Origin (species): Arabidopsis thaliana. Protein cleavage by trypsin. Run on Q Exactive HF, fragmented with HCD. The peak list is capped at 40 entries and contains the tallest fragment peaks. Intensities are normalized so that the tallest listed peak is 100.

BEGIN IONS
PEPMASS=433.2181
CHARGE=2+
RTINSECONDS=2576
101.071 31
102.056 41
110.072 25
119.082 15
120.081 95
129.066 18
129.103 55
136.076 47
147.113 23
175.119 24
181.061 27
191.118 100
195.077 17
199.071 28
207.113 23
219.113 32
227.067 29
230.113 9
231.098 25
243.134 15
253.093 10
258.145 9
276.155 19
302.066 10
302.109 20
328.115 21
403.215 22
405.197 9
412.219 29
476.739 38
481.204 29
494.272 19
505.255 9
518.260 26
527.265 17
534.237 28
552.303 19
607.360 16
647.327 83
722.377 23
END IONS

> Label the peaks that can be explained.
147.113 [y1], 276.155 [y2], 405.197 [y3], 534.237 [y4], 647.327 [y5], 219.113 [b2], 129.103 [y1-H2O], 258.145 [y2-H2O], 191.118 [a2], 102.056 [immonium E], 120.081 [immonium F]

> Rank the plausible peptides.
AFLEEEK (confidence 0.99)